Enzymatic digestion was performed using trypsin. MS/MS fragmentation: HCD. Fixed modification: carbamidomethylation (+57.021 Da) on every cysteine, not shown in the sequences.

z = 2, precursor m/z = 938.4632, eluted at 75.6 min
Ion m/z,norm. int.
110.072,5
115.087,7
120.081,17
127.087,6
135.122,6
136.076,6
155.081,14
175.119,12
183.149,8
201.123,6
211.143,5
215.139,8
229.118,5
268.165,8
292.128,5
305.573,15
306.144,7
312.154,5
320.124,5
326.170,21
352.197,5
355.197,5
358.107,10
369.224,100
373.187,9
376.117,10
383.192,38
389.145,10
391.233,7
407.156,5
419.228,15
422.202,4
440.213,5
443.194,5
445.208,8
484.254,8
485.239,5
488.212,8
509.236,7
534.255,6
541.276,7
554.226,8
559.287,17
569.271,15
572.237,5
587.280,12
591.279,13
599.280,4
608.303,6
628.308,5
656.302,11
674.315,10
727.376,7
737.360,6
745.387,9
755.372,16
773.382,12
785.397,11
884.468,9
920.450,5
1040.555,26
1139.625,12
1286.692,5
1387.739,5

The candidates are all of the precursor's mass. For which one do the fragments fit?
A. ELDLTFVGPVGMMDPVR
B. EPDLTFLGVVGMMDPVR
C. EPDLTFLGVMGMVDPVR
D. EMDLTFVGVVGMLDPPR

D. b and y ions matched: 1 for A, 1 for B, 2 for C and 10 for D.

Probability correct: 90%
Fragment annotation: 120.081 -> imm F, 175.119 -> y1, 326.170 -> int(LDP), 352.197 -> y3-NH3, 358.107 -> b3-H2O, 369.224 -> y3, 376.117 -> b3, 484.254 -> y4, 572.237 -> b5-H2O, 785.397 -> y7, 884.468 -> y8, 1040.555 -> y10, 1139.625 -> y11, 1286.692 -> y12, 1387.739 -> y13